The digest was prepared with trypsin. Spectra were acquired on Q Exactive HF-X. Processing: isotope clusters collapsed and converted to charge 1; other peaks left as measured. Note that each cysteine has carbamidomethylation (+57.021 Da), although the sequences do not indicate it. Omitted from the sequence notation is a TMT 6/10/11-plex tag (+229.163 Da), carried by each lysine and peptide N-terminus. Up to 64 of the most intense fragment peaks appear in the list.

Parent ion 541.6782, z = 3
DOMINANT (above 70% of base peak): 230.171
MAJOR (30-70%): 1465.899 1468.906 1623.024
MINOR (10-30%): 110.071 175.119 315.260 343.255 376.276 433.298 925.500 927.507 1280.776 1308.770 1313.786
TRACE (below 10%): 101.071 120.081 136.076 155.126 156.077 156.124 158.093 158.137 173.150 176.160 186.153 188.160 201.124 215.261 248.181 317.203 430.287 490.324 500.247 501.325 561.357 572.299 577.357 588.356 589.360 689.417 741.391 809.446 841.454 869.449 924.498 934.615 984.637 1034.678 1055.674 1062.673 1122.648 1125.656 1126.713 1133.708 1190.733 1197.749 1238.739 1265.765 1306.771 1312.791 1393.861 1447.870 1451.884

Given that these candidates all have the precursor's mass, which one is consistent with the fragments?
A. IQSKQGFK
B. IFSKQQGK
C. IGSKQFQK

B, which is IFSKQQGK.

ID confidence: 0.99
Fragment ions: 101.071 = immonium Q; 120.081 = immonium F; 230.171 = intact tag; 315.260 = a1; 343.255 = b1; 376.276 = y1; 433.298 = y2; 490.324 = b2; 561.357 = y3; 577.357 = b3; 689.417 = y4; 934.615 = b4; 1034.678 = a5; 1062.673 = b5; 1133.708 = y6; 1190.733 = b6; 1280.776 = y7; 1623.024 = prec